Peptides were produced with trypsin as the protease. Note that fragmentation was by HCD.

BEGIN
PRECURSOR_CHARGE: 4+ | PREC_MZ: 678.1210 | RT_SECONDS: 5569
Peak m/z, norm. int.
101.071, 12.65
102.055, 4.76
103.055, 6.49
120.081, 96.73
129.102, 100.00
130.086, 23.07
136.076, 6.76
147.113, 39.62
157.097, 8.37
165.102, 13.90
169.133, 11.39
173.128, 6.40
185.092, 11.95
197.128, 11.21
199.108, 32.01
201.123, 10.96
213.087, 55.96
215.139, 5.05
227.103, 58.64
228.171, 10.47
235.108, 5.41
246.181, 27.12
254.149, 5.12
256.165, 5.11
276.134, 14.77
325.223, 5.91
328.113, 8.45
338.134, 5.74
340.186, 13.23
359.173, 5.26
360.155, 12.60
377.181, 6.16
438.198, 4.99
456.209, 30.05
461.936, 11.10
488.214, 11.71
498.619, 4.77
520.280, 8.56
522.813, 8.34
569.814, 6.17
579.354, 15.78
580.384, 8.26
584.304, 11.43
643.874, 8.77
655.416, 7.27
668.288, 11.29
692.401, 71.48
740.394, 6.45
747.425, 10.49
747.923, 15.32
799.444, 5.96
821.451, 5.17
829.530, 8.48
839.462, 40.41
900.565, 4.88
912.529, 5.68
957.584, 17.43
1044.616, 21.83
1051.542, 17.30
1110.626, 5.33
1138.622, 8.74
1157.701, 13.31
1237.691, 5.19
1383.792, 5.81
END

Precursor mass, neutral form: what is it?
The m/z less the proton mass (1.00728), all multiplied by 4, is 2708.455 Da.

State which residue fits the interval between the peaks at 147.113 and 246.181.
Gap 99.068: valine (V), residue mass 99.068.

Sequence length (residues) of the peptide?
Peptide length = 27 residues.

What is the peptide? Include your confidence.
{"VGVKPVGSDPDFQPELSGAGSRLAVVK": 0.99}

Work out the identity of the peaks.
147.113 [y1], 246.181 [y2], 173.128 [y3^2], 829.530 [y8], 900.565 [y9], 957.584 [y10], 1044.616 [y11], 522.813 [y11^2], 1157.701 [y12], 579.354 [y12^2], 643.874 [y13^2], 1383.792 [y14], 692.401 [y14^2], 461.936 [y14^3], 157.097 [b2], 256.165 [b3], 580.384 [b6], 839.462 [b9], 1051.542 [b11], 130.086 [y1-NH3], 747.425 [y15-H2O^2], 747.923 [y15-NH3^2], 821.451 [b9-H2O], 129.102 [a2], 228.171 [a3], 169.133 [internal PV-CO], 185.092 [internal DP-CO], 197.128 [internal PV], 199.108 [internal PE-CO], 201.123 [internal LS], 213.087 [internal DP], 227.103 [internal PE], 254.149 [internal PVG], 276.134 [internal FQ], 325.223 [internal VKP], 328.113 [internal DPD], 340.186 [internal PEL], 360.155 [internal PDF], 456.209 [internal PVGSD], 488.214 [internal PDFQ], 101.071 [immonium Q], 102.055 [immonium E], 120.081 [immonium F]

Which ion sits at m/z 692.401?
The peak at m/z 692.401 belongs to y14^2, i.e. the last 14 residues (PELSGAGSRLAVVK), charge 2+.